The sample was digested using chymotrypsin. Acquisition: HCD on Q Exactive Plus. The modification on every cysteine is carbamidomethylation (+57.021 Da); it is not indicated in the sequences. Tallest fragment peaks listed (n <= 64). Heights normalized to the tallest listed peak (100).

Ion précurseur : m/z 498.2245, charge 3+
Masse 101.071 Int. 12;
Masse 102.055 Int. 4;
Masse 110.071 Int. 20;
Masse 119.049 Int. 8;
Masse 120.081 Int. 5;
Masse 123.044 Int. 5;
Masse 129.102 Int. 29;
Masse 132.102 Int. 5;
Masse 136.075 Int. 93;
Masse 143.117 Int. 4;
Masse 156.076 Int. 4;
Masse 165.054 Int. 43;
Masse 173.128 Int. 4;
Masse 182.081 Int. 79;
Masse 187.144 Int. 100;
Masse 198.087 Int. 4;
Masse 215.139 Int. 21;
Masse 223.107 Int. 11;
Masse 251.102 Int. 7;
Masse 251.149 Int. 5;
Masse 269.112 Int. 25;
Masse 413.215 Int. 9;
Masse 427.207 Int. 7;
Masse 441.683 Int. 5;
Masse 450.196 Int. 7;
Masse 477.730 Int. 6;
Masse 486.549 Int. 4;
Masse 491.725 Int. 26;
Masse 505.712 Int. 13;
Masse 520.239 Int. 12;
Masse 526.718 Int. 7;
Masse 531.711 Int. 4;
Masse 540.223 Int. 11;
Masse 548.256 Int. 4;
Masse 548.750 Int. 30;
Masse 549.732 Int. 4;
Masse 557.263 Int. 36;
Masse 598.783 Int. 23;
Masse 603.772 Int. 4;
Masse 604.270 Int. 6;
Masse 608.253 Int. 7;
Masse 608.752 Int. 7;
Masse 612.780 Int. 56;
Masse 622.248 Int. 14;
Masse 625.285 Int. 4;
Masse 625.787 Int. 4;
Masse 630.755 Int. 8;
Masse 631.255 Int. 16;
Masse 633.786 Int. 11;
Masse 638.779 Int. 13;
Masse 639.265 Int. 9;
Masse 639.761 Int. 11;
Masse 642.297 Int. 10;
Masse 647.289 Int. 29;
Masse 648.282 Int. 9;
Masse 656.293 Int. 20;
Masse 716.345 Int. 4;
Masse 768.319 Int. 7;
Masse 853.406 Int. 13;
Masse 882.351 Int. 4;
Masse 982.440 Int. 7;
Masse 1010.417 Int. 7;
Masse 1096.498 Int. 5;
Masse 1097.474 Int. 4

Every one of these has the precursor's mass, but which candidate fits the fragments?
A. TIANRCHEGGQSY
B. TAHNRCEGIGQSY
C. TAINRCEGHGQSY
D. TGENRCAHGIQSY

It is A, TIANRCHEGGQSY.

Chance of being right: 99%
Fragment assignments: 101.071 -> imm(Q), 102.055 -> imm(E), 110.071 -> imm(H), 136.075 -> imm(Y), 182.081 -> y1, 187.144 -> a2, 215.139 -> b2, 251.102 -> y2-H2O, 269.112 -> y2, 427.207 -> b7 2+, 491.725 -> b8 2+, 520.239 -> b9 2+, 548.750 -> b10 2+, 603.772 -> b11-H2O 2+, 604.270 -> b11-NH3 2+, 612.780 -> b11 2+, 622.248 -> y6-H2O, 630.755 -> y11-H2O 2+, 631.255 -> y11-NH3 2+, 639.761 -> y11 2+, 647.289 -> b12-H2O 2+, 656.293 -> b12 2+, 716.345 -> b6, 853.406 -> b7, 982.440 -> b8, 1096.498 -> b10